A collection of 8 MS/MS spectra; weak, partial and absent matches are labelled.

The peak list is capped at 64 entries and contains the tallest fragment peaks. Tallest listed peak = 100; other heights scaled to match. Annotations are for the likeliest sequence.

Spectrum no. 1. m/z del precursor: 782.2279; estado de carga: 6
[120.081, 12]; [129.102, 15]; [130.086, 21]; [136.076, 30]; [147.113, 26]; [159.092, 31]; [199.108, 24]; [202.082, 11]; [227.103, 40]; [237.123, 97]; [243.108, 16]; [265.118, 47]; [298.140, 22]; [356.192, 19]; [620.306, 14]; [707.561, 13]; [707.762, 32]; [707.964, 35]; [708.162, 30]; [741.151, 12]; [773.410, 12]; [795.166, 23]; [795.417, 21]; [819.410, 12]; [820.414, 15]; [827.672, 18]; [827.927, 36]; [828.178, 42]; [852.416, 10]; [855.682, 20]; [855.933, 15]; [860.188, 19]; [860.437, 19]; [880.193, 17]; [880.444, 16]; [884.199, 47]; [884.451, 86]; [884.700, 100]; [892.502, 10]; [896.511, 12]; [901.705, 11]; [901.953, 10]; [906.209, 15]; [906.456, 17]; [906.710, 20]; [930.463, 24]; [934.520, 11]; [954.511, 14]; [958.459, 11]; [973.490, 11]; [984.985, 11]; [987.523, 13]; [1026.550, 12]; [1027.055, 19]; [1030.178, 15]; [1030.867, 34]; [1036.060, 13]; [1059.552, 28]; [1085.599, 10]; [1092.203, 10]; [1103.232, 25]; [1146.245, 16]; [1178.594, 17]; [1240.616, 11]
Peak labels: nothing assigned
Sequence: no confident match
Measured neutral mass: 4687.324 Da

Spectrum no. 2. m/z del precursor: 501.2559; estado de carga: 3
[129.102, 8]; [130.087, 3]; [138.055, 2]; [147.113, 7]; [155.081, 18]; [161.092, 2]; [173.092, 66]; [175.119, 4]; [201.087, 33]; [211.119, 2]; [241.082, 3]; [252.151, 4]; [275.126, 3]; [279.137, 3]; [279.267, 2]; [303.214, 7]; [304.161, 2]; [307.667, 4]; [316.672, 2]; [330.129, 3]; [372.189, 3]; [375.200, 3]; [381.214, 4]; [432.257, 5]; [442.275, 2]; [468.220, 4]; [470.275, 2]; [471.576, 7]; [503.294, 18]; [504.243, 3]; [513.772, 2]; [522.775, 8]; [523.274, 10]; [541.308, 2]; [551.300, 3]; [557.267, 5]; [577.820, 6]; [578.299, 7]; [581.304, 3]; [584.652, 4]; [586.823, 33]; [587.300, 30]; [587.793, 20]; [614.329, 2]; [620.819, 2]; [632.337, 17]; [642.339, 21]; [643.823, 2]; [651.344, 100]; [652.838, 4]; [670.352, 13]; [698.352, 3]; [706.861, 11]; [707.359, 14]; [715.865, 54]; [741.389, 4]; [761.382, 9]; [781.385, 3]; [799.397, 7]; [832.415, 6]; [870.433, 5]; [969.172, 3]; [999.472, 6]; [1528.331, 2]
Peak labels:
y1-18 129.102
y1-17 130.087
y1 147.113
a2 173.092
b2 201.087
y4(2+) 252.151
b5(2+) 279.137
y2 303.214
y5-18(2+) 307.667
y5(2+) 316.672
b3 330.129
y6-18(2+) 372.189
y3 432.257
int(EARI) 470.275
y4 503.294
y9(2+) 551.300
b5 557.267
y10-18(2+) 577.820
y10(2+) 586.823
y5-18 614.329
y5 632.337
y11-18(2+) 642.339
y11(2+) 651.344
b6 670.352
y12-18(2+) 706.861
y12-17(2+) 707.359
y12(2+) 715.865
b7 741.389
y6 761.382
y7 832.415
b8 870.433
b9 999.472
Sequence: AEEARIAEEAERK, high, 99%
Bond coverage: 12 of 12
Measured neutral mass: 1500.746 Da
Order not shown by the fragments: none

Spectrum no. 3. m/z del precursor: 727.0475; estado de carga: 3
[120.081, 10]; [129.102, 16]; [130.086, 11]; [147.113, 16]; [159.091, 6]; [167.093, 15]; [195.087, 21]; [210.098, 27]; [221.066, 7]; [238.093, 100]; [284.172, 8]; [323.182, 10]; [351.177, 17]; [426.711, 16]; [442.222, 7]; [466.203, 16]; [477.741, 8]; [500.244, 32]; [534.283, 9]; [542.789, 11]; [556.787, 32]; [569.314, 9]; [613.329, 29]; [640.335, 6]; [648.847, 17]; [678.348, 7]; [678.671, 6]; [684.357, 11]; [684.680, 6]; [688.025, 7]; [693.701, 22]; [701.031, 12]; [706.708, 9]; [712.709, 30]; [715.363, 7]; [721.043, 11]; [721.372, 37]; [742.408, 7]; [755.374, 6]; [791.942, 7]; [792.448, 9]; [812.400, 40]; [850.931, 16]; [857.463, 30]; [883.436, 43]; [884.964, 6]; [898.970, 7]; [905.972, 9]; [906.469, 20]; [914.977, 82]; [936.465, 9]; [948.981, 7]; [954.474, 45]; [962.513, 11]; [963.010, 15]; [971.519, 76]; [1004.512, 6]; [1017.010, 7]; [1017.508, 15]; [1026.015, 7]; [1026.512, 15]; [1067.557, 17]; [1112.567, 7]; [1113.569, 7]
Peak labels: nothing assigned
Sequence: not identified
Measured neutral mass: 2178.121 Da

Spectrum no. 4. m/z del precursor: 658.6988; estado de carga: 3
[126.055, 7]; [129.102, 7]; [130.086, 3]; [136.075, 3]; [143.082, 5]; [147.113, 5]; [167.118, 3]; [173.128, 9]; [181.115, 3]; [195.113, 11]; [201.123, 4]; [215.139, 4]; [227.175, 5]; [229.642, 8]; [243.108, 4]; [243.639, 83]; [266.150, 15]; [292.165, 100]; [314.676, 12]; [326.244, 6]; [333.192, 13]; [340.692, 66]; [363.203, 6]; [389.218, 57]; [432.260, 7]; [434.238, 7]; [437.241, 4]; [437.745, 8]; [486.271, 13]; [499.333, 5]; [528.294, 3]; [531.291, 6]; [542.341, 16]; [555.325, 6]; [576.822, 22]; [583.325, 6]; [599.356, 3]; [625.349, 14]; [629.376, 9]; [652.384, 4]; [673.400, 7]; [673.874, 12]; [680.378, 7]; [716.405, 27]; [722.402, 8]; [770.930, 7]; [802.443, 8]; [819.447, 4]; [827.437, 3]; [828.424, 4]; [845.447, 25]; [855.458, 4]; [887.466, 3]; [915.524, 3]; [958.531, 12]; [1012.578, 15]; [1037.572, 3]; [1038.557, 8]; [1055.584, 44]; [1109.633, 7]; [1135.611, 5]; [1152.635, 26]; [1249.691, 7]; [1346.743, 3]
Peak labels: nothing assigned
Sequence: no peptide assigned
Measured neutral mass: 1973.075 Da

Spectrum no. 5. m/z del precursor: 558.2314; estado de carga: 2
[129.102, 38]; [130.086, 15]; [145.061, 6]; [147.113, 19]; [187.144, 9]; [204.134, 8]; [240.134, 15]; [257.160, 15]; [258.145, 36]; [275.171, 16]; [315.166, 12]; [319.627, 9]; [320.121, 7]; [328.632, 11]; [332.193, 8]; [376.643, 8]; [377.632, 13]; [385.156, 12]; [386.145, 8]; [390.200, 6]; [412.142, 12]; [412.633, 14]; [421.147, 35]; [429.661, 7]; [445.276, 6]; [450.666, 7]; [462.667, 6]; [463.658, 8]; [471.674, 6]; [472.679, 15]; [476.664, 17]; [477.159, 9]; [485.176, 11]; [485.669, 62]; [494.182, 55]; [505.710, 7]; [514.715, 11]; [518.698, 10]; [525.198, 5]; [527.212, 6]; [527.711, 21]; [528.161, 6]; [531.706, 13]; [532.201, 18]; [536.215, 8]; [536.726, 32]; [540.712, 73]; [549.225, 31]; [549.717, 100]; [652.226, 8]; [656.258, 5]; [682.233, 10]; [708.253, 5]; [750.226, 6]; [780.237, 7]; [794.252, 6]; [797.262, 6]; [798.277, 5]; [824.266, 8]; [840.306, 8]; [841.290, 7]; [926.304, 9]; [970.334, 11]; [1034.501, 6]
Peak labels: nothing assigned
Sequence: no confident match
Measured neutral mass: 1114.448 Da

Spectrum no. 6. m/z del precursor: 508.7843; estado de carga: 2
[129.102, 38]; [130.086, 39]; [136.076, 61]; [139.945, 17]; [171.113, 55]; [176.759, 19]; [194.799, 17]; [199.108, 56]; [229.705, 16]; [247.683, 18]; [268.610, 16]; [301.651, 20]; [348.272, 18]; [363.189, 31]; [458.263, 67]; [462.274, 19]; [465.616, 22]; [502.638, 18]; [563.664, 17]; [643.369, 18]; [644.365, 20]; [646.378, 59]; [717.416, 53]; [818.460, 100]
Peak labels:
y1-18 129.102
y1-17 130.086
a2 171.113
b2 199.108
y3 363.189
y9(2+) 458.263
y6 646.378
y7 717.416
y8 818.460
Sequence: TPTAGLLSEK, fairly high, 95%
Bond coverage: 5 of 9
Measured neutral mass: 1015.554 Da
Order not shown by the fragments: G5-L7, S8-K10

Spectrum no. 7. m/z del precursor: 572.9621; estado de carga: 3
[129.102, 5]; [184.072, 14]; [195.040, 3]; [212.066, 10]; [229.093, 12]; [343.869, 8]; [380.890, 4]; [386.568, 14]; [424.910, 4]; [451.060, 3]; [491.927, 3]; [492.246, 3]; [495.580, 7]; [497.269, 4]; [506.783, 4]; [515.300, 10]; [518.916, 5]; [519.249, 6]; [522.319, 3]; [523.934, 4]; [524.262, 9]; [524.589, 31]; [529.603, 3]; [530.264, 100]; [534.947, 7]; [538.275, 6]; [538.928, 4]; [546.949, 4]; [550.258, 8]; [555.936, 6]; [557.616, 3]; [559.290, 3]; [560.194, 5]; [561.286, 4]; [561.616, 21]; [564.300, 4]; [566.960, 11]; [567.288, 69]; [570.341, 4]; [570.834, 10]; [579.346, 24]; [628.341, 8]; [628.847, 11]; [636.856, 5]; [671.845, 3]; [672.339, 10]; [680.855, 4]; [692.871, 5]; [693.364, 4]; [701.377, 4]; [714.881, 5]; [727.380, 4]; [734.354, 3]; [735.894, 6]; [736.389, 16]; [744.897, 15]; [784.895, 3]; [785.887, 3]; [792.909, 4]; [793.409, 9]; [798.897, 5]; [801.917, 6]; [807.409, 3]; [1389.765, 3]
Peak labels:
y1-18 129.102
b2-17 212.066
b2 229.093
y14(3+) 534.947
b5 560.194
parent-18(3+) 566.960
parent-17(3+) 567.288
y5-18 570.341
y10-17(2+) 570.834
y10(2+) 579.346
y11-17(2+) 628.341
y11-17(2+) isotope 628.847
y11(2+) 636.856
y12-17(2+) 692.871
y12(2+) 701.377
y13-18(2+) 735.894
y13-17(2+) 736.389
y13(2+) 744.897
b14(2+) 785.887
y14-18(2+) 792.909
y14-17(2+) 793.409
y14(2+) 801.917
Sequence: NNSEDGIRRSTRPSK, fairly high, 90%
Bond coverage: 6 of 14
Measured neutral mass: 1715.864 Da
Order not shown by the fragments: G6-S14

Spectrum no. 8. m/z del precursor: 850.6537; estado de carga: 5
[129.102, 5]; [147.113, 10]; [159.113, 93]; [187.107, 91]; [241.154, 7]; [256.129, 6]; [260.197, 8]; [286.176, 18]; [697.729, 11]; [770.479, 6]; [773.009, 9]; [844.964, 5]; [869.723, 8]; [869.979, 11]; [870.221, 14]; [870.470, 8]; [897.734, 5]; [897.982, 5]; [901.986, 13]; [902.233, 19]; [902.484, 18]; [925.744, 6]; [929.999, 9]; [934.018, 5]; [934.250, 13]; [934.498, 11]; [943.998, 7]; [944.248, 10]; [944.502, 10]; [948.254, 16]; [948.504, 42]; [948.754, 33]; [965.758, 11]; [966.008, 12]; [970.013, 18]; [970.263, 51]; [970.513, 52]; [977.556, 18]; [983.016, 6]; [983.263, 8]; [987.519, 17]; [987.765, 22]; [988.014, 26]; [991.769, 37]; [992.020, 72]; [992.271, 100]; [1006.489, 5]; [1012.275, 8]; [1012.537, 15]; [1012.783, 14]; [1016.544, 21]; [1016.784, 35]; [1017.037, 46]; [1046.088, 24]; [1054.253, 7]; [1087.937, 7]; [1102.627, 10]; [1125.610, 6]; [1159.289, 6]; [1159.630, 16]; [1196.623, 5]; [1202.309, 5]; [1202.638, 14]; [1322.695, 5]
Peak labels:
y1-18 129.102
y1 147.113
a2 159.113
b2 187.107
y2 260.197
b3 286.176
y19(3+) 697.729
y7 770.479
y18(2+) 977.556
y19(2+) 1046.088
y20(2+) 1102.627
y31(3+) 1125.610
y32(3+) 1159.289
y32(3+) isotope 1159.630
y33(3+) 1202.309
y33(3+) isotope 1202.638
Sequence: SVVSSGQETNTISRNQGSNVIHSLNSQRIVAQSPLSNVIK, fairly high, 90%
Bond coverage: 11 of 39
Measured neutral mass: 4248.232 Da
Order not shown by the fragments: S1-V2, S4-Q7, N10-V20, S23-S33, P34-V38

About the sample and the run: This sample is of Trichoplusia ni origin. The sample: strain: High Five cells; material: purified recombinant human UBR4/KCMF1/CALM1 complex with copurified insect proteins; extract: HisTrap affinity and size-exclusion purification. Digestion: trypsin. MS/MS on Orbitrap Exploris 480, fragmentation by HCD.